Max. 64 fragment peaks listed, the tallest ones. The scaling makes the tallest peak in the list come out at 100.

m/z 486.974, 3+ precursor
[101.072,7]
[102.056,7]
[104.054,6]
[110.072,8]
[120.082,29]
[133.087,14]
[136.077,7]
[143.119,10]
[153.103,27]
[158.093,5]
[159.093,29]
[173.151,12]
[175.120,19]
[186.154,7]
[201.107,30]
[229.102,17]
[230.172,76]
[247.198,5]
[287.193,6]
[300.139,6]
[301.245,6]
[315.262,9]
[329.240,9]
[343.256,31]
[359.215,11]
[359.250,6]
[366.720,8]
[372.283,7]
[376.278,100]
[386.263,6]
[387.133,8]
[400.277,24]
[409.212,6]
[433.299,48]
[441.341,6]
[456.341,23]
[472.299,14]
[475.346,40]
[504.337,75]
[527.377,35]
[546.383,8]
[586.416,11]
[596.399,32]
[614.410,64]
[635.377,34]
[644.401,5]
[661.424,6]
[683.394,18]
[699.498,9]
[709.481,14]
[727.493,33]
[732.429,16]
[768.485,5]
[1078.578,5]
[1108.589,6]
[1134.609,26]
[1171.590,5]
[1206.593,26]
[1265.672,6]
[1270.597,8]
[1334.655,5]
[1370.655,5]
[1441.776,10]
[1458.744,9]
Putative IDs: {"[TMT6plex]-LIASLPMAGK[TMT6plex]": "very strong, 99%"}
PTMs: a TMT 6/10/11-plex tag on the N-terminus and a TMT 6/10/11-plex tag on K10; Elemental formula: C61[13C]8H121N13[15N]2O16S; Calculated mass: 1457.9046 Da; Share of listed intensity explained: 59%; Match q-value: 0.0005; Organism: Cupriavidus necator; Measured neutral mass: 1457.900 Da; Order not shown by the fragments: none
Ions assigned: y(1)+ 376.278, y(2)+ 433.299, y(3)+ 504.337, y(4)+ 635.377, y(5)+ 732.429, y(5)++ 366.720, b(1)+ 343.256, b(2)+ 456.341, b(3)+ 527.377, b(4)+ 614.410, b(5)+ 727.493, y(1)-NH3+ 359.250, b(4)-H2O+ 596.399, b(5)-H2O+ 709.481, a(1)+ 315.262, a(4)+ 586.416, a(5)+ 699.498, int. PM-CO 201.107, int. PM 229.102, int. PMA 300.139, Imm-M 104.054, whole tag 230.172

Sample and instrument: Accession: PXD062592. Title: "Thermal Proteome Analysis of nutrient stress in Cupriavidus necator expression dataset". The sample was prepared from Cupriavidus necator H16. Conditions of this sample: strain: H16; material: cells. Digested with trypsin. Instrument of acquisition: Q Exactive. Processing: isotope clusters collapsed and converted to charge 1; other peaks left as measured.